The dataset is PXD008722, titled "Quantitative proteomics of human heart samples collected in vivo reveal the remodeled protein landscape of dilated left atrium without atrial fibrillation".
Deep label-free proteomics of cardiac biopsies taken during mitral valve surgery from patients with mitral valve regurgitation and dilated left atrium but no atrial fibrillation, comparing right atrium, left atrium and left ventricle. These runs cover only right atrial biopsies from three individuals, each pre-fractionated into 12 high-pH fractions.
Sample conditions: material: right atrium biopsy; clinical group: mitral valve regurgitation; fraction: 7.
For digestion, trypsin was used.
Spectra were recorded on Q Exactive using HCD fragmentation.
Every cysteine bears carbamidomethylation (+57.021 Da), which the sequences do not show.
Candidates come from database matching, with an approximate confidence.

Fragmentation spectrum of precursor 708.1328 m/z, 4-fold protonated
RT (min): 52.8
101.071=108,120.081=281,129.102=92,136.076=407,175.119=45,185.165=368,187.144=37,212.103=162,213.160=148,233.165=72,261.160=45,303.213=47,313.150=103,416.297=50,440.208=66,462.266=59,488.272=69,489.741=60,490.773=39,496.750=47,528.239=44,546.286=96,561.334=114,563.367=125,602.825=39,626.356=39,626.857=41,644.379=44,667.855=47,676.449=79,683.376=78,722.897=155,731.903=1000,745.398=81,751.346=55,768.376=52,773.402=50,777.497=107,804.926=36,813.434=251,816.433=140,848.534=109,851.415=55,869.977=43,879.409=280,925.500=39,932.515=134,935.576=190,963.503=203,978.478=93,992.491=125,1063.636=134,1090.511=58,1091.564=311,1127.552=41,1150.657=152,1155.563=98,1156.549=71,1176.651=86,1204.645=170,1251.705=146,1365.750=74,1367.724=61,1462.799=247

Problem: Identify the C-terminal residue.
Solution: The residue is lysine (K).

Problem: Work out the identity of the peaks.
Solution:
| m/z | ion |
|---|---|
| 303.21 | y2 +RK |
| 416.30 | y3 +L |
| 563.37 | y4 +F |
| 676.45 | y5 +L |
| 777.50 | y6 +T |
| 848.53 | y7 +A |
| 1150.66 | y10 +SQS |
| 1251.71 | y11 +T |
| 626.36 | y11^2 |
| 1365.75 | y12 +N |
| 683.38 | y12^2 |
| 1462.80 | y13 +P |
| 731.90 | y13^2 |
| 488.27 | y13^3 |
| 813.43 | y14^2 +Y |
| 869.98 | y15^2 +L |
| 213.16 | b2 +IV |
| 745.40 | b7 |
| 816.43 | b8 +A |
| 963.50 | b9 +F |
| 1091.56 | b10 +Q |
| 546.29 | b10^2 |
| 1204.65 | b11 +L |
| 602.83 | b11^2 |
| 129.10 | y1-18 |
| 722.90 | y13-18^2 |
| 804.93 | y14-17^2 |
| 925.50 | y16-17^2 |
| 185.17 | a2 |
| 1176.65 | a11 |
| 212.10 | PN internal |
| 233.17 | LF-28 internal |
| 261.16 | LF internal |
| 313.15 | PNT internal |
| 528.24 | PNTSQ internal |
| 101.07 | imm(Q) |
| 120.08 | imm(F) |
| 136.08 | imm(Y) |
| 626.86 | y11^2 iso1 |

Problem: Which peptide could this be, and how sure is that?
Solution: IVGGRFDAFQLYPNTSQSATLFLRK
ID confidence: very high

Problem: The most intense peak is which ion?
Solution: Peak at m/z 731.903, assigned y13^2: the last 13 residues (PNTSQSATLFLRK), charge 2+.

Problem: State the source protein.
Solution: Striated muscle preferentially expressed protein kinase (SPEG, Q15772), residues 3173 to 3197.

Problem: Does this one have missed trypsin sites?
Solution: The sequence shows 2: after R5 and R24.